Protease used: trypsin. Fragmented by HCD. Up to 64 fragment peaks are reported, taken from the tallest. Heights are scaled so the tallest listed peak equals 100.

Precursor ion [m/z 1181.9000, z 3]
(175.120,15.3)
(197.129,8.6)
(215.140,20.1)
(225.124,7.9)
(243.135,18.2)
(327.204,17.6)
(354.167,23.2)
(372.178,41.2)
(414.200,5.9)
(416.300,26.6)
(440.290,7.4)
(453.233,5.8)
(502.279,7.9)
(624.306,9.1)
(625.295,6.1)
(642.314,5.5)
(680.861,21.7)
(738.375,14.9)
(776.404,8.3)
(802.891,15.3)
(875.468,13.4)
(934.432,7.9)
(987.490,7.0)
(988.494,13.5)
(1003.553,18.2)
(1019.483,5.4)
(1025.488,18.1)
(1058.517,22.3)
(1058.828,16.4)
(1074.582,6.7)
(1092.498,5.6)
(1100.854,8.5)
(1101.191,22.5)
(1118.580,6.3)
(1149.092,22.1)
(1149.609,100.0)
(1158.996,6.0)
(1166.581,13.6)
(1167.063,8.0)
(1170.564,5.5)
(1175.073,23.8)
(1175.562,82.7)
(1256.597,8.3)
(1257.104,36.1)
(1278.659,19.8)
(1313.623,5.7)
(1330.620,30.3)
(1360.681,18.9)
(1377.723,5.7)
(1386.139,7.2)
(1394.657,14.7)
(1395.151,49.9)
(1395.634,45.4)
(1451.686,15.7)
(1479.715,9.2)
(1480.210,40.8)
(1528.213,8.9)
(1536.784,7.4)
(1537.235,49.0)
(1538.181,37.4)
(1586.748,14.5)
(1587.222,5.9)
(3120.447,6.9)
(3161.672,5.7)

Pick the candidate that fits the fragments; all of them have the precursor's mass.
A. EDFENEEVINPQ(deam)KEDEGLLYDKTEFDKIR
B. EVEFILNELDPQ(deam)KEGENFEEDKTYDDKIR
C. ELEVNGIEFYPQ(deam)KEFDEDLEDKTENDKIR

C
Counting the matched b and y ions gives 2 for A, 2 for B and 23 for C.

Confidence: 99%
What each peak is: {"y1": 175.12, "a2": 215.14, "b2-H2O": 225.12, "b2": 243.14, "b3-H2O": 354.17, "b3": 372.18, "int NGIE": 414.20, "y3": 416.30, "b4-H2O": 453.23, "y8^2+": 502.28, "y10^2+": 624.31, "b6-NH3": 625.30, "b6": 642.31, "y11^2+": 680.86, "y12^2+": 738.38, "y13^2+": 802.89, "y7": 875.47, "y8": 1003.55, "b18^2+": 1092.50, "y27^3+": 1101.19, "y9": 1118.58, "y19-NH3^2+": 1167.06, "y19^2+": 1175.56, "y20^2+": 1257.10, "y21^2+": 1330.62, "y11": 1360.68, "y22-H2O^2+": 1386.14, "y22^2+": 1395.15, "y23^2+": 1451.69, "y24^2+": 1480.21, "y25-H2O^2+": 1528.21, "y25^2+": 1537.24, "y26^2+": 1586.75}